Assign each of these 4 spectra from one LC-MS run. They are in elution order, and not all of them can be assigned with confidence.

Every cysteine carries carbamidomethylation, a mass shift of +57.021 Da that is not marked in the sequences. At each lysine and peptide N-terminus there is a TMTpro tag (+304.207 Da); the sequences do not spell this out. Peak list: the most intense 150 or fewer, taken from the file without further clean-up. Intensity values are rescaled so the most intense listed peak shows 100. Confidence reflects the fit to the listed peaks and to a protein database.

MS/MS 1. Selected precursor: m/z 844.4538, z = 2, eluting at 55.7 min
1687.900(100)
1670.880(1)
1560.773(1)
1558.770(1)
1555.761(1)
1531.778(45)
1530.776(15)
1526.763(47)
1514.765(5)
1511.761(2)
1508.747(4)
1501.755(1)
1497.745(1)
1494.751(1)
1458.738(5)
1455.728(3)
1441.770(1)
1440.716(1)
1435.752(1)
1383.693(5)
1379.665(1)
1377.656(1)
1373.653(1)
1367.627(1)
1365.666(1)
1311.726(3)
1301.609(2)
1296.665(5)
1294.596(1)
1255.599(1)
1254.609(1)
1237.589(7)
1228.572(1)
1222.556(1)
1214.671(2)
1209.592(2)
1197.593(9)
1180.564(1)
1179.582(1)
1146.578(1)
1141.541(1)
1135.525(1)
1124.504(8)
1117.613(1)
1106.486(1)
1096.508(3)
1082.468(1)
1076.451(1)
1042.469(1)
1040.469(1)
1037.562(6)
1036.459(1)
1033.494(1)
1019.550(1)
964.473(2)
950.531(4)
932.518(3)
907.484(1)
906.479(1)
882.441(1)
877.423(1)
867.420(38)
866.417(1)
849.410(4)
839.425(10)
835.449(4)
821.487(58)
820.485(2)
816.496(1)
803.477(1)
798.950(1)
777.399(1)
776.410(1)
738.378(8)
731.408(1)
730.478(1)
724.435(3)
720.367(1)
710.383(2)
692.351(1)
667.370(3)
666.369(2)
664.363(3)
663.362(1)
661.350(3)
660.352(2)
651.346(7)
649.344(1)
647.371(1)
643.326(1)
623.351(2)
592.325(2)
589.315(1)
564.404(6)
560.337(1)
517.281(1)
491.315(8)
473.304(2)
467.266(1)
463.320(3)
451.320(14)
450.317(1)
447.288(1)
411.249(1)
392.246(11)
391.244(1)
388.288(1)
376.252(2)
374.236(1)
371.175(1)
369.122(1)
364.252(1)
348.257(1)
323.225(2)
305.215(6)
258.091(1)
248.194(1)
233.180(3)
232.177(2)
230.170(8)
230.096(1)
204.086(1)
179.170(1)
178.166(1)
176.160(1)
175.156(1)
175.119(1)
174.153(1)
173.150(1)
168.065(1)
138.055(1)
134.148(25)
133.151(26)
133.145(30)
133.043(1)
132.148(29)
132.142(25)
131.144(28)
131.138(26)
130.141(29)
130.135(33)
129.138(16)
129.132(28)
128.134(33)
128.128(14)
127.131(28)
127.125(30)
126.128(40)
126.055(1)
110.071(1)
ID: SVCSEPCLK (0.99)
Chemical formula: C59[13C]14H124N14[15N]4O22S2
Share of listed intensity explained: 78%
Taxon: Rattus norvegicus
Peak labels: 451.320 [y1 +K] | 564.404 [y2 +L] | 724.435 [y3 +C] | 821.487 [y4 +P] | 411.249 [y4++] | 950.531 [y5 +E] | 1037.562 [y6 +S] | 1197.593 [y7 +C] | 1296.665 [y8 +V] | 392.246 [b1 +S] | 491.315 [b2 +V] | 651.346 [b3 +C] | 738.378 [b4 +S] | 867.420 [b5 +E] | 964.473 [b6 +P] | 1124.504 [b7 +C] | 1237.589 [b8 +L] | 803.477 [y4-H2O] | 932.518 [y5-H2O] | 1019.550 [y6-H2O] | 1179.582 [y7-H2O] | 1180.564 [y7-NH3] | 473.304 [b2-H2O] | 720.367 [b4-H2O] | 849.410 [b5-H2O] | 1106.486 [b7-H2O] | 364.252 [a1] | 463.320 [a2] | 623.351 [a3] | 710.383 [a4] | 839.425 [a5] | 1096.508 [a7] | 1209.592 [a8] | 835.449 [precursor-H2O++] | 1687.900 [precursor] | 230.096 [internal PC-CO] | 258.091 [internal PC] | 371.175 [internal PCL] | 133.043 [imm(C(cam))] | 305.215 [intact tag] | 126.128 [reporter ion] | 127.125 [reporter ion] | 127.131 [reporter ion] | 128.128 [reporter ion] | 128.134 [reporter ion] | 129.132 [reporter ion] | 129.138 [reporter ion] | 130.135 [reporter ion] | 130.141 [reporter ion] | 131.138 [reporter ion] | 131.144 [reporter ion] | 132.142 [reporter ion] | 132.148 [reporter ion] | 133.145 [reporter ion] | 133.151 [reporter ion] | 134.148 [reporter ion]

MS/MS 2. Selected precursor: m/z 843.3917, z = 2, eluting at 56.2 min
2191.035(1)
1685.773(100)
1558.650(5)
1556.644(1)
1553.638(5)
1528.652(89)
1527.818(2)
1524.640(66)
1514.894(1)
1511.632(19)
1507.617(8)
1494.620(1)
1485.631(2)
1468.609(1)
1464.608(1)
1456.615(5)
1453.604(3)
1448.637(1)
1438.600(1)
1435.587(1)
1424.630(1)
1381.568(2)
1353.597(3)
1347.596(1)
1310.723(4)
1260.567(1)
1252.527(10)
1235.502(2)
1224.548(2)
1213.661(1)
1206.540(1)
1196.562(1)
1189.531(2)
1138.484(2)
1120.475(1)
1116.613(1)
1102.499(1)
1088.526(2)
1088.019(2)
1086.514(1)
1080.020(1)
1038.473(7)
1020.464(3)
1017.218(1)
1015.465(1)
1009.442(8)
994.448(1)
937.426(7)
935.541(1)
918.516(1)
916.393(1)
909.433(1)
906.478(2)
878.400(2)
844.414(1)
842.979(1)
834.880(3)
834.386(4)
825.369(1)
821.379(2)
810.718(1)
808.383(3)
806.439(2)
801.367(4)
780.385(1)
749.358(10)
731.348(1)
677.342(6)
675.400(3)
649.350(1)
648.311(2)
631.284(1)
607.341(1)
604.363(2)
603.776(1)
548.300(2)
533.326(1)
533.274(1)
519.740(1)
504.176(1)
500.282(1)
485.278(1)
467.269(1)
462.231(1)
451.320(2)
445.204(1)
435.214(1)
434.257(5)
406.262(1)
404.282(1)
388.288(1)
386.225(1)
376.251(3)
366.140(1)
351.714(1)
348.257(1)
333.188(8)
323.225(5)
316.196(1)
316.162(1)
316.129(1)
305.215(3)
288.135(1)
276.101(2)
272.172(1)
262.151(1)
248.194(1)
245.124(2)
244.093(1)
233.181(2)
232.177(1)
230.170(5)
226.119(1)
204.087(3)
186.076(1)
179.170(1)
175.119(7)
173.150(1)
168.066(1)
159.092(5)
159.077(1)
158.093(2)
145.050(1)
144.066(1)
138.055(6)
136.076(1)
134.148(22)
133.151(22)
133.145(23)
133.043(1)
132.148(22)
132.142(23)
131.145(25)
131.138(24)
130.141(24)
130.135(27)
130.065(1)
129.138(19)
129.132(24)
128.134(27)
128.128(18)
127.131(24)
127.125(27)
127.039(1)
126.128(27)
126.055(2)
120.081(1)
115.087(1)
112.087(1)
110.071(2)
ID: ENEMETWEASR (0.99)
Chemical formula: C64[13C]7H109N17[15N]2O26S
Share of listed intensity explained: 65%
Peak labels: 175.119 [y1 +R] | 262.151 [y2 +S] | 333.188 [y3 +A] | 462.231 [y4 +E] | 648.311 [y5 +W] | 749.358 [y6 +T] | 878.400 [y7 +E] | 1009.442 [y8 +M] | 1138.484 [y9 +E] | 1252.527 [y10 +N] | 434.257 [b1 +E] | 548.300 [b2 +N] | 677.342 [b3 +E] | 808.383 [b4 +M] | 937.426 [b5 +E] | 1038.473 [b6 +T] | 1224.548 [b7 +W] | 1353.597 [b8 +E] | 1424.630 [b9 +A] | 158.093 [y1-NH3] | 245.124 [y2-NH3] | 316.162 [y3-NH3] | 445.204 [y4-NH3] | 631.284 [y5-NH3] | 731.348 [y6-H2O] | 1120.475 [y9-H2O] | 1235.502 [y10-NH3] | 1020.464 [b6-H2O] | 1206.540 [b7-H2O] | 406.262 [a1] | 649.350 [a3] | 780.385 [a4] | 909.433 [a5] | 1196.562 [a7] | 834.386 [precursor-H2O++] | 1685.773 [precursor] | 504.176 [internal NEME] | 112.087 [imm(R-NH3)] | 159.092 [imm(W)] | 305.215 [intact tag] | 126.128 [reporter ion] | 127.125 [reporter ion] | 127.131 [reporter ion] | 128.128 [reporter ion] | 128.134 [reporter ion] | 129.132 [reporter ion] | 129.138 [reporter ion] | 130.135 [reporter ion] | 130.141 [reporter ion] | 131.138 [reporter ion] | 131.145 [reporter ion] | 132.142 [reporter ion] | 132.148 [reporter ion] | 133.145 [reporter ion] | 133.151 [reporter ion] | 134.148 [reporter ion]

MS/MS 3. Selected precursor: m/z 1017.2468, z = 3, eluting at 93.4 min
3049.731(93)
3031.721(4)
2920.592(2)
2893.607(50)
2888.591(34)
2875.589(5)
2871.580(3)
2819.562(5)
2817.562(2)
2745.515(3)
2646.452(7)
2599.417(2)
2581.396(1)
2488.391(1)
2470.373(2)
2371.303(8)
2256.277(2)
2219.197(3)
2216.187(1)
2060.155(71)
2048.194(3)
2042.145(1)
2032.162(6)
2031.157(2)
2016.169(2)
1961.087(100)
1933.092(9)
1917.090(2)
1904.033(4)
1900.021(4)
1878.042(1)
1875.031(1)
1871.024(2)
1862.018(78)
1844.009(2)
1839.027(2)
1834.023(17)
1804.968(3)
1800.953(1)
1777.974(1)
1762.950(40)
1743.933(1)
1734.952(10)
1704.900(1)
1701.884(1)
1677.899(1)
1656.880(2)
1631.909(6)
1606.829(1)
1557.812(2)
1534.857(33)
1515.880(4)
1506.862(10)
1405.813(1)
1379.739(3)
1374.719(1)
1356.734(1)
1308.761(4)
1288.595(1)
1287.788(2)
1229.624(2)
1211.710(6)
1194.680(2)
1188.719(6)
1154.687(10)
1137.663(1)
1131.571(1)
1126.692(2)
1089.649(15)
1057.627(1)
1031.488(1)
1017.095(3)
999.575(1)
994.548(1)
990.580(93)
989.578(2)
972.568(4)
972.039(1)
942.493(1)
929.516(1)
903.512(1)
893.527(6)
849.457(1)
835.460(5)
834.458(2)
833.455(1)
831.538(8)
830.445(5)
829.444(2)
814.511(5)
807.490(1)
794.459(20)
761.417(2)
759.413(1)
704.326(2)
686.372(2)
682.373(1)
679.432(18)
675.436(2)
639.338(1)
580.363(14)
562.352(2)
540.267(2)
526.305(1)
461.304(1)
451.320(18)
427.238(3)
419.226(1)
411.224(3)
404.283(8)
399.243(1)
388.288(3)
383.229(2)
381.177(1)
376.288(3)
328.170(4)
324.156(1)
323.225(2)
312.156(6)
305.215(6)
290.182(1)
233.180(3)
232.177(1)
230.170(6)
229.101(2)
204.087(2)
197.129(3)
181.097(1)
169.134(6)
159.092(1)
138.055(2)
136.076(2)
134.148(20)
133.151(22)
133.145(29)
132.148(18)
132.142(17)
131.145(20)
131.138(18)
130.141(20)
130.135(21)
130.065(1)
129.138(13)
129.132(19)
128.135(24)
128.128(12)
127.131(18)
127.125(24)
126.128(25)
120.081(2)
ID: VGTLRPPEGPPEPMVVVPVDVEK (0.99)
Chemical formula: C126[13C]14H231N29[15N]4O39S
Share of listed intensity explained: 84%
Taxon: Rattus norvegicus
Peak labels: 451.320 [y1 +K] | 580.363 [y2 +E] | 679.432 [y3 +V] | 794.459 [y4 +D] | 893.527 [y5 +V] | 990.580 [y6 +P] | 1089.649 [y7 +V] | 1188.719 [y8 +V] | 1287.788 [y9 +V] | 1515.880 [y11 +PM] | 1839.027 [y14 +PPE] | 2219.197 [y18] | 2488.391 [y20 +LR] | 2646.452 [y22 +GT] | 404.283 [b1 +V] | 461.304 [b2 +G] | 562.352 [b3 +T] | 675.436 [b4 +L] | 831.538 [b5 +R] | 1154.687 [b8 +PPE] | 1211.710 [b9 +G] | 1308.761 [b10 +P] | 1405.813 [b11 +P] | 1534.857 [b12 +E] | 1631.909 [b13 +P] | 1762.950 [b14 +M] | 1862.018 [b15 +V] | 1961.087 [b16 +V] | 2060.155 [b17 +V] | 2256.277 [b19 +PV] | 2371.303 [b20 +D] | 2470.373 [b21 +V] | 2599.417 [b22 +E] | 972.568 [y6-H2O] | 1878.042 [y15-H2O] | 814.511 [b5-NH3] | 1137.663 [b8-NH3] | 1194.680 [b9-NH3] | 759.413 [b12-NH3++] | 1844.009 [b15-H2O] | 972.039 [b16-H2O++] | 2042.145 [b17-H2O] | 2581.396 [b22-H2O] | 376.288 [a1] | 1126.692 [a8] | 1506.862 [a12] | 1734.952 [a14] | 1834.023 [a15] | 1933.092 [a16] | 2032.162 [a17] | 3049.731 [precursor] | 169.134 [internal VP-CO] | 197.129 [internal VP] | 229.101 [internal PM] | 312.156 [internal PVD] | 324.156 [internal PPE] | 328.170 [internal PMV] | 381.177 [internal PPEG] | 411.224 [internal VPVD] | 427.238 [internal PMVV] | 526.305 [internal PMVVV] | 540.267 [internal PVDVE] | 305.215 [intact tag] | 126.128 [reporter ion] | 127.125 [reporter ion] | 127.131 [reporter ion] | 128.128 [reporter ion] | 128.135 [reporter ion] | 129.132 [reporter ion] | 129.138 [reporter ion] | 130.135 [reporter ion] | 130.141 [reporter ion] | 131.138 [reporter ion] | 131.145 [reporter ion] | 132.142 [reporter ion] | 132.148 [reporter ion] | 133.145 [reporter ion] | 133.151 [reporter ion] | 134.148 [reporter ion]

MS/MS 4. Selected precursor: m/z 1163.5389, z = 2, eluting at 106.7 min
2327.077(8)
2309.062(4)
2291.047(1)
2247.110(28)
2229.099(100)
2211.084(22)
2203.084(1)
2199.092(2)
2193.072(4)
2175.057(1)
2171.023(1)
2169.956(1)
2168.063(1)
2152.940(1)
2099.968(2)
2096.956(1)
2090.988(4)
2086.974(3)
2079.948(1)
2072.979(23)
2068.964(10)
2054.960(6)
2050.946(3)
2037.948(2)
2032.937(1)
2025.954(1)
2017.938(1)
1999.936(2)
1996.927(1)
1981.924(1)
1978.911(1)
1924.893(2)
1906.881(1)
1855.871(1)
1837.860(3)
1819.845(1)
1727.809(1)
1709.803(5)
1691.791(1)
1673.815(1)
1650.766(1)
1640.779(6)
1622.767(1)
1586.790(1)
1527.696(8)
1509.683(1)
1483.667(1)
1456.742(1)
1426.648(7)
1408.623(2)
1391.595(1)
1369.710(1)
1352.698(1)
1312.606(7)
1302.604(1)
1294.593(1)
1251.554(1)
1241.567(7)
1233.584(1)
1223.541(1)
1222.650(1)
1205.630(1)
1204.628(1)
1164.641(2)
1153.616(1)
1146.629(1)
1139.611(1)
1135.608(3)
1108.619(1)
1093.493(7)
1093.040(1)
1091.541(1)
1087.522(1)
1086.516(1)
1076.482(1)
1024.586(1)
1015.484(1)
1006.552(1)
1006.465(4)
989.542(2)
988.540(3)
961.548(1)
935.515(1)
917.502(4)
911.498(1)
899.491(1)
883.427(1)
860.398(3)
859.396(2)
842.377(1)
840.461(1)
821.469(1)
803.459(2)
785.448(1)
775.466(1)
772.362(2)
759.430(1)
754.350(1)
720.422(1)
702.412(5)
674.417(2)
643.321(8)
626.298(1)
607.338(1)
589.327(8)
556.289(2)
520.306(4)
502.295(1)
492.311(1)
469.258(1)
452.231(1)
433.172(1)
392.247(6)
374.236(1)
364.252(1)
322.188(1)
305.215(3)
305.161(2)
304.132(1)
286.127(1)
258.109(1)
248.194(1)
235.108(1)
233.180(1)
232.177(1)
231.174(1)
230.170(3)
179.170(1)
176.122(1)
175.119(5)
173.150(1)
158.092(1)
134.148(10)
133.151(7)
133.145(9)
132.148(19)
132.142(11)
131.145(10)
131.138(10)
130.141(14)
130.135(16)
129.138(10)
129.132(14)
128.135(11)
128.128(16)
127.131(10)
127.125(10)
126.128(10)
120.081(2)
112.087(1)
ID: SQSLT[Phospho]NAFSFSESSFFR (0.80); or SQS[Phospho]LTNAFSFSESSFFR (0.15)
Localization is not certain.
Taxon: Rattus norvegicus
Peak labels (best match): 175.119 [y1 +R] | 322.188 [y2 +F] | 469.258 [y3 +F] | 556.289 [y4 +S] | 643.321 [y5 +S] | 772.362 [y6 +E] | 859.396 [y7 +S] | 1006.465 [y8 +F] | 1093.493 [y9 +S] | 392.247 [b1 +S] | 520.306 [b2 +Q] | 607.338 [b3 +S] | 720.422 [b4 +L] | 1015.484 [b6 +T[Phospho]N] | 1086.516 [b7 +A] | 1233.584 [b8 +F] | 158.092 [y1-NH3] | 305.161 [y2-NH3] | 452.231 [y3-NH3] | 626.298 [y5-NH3] | 754.350 [y6-H2O] | 1223.541 [y10-NH3] | 1408.623 [y12-NH3] | 502.295 [b2-H2O] | 589.327 [b3-H2O] | 702.412 [b4-H2O] | 803.459 [b5-H3PO4] | 883.427 [b5-H2O] | 917.502 [b6-H3PO4] | 988.540 [b7-H3PO4] | 1135.608 [b8-H3PO4] | 1222.650 [b9-H3PO4] | 1302.604 [b9-H2O] | 1369.710 [b10-H3PO4] | 1456.742 [b11-H3PO4] | 364.252 [a1] | 492.311 [a2] | 112.087 [imm(R-NH3)] | 120.081 [imm(F)] | 305.215 [intact tag] | 126.128 [reporter ion] | 127.125 [reporter ion] | 127.131 [reporter ion] | 128.128 [reporter ion] | 128.135 [reporter ion] | 129.132 [reporter ion] | 129.138 [reporter ion] | 130.135 [reporter ion] | 130.141 [reporter ion] | 131.138 [reporter ion] | 131.145 [reporter ion] | 132.142 [reporter ion] | 132.148 [reporter ion] | 133.145 [reporter ion] | 133.151 [reporter ion] | 134.148 [reporter ion] | 176.122 [y1 M+1] | 989.542 [b7-H3PO4 M+1] | 1087.522 [b7 M+1]

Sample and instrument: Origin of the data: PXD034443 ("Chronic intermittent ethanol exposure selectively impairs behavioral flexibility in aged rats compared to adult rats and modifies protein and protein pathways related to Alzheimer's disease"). Source organism: Rattus norvegicus. Sample conditions: material: hippocampus; time: young adult (8 weeks old at start); tmt mix: ethanol gavage and water gavage rats; fraction: 2. Enzyme: trypsin. Instrument | Q Exactive HF.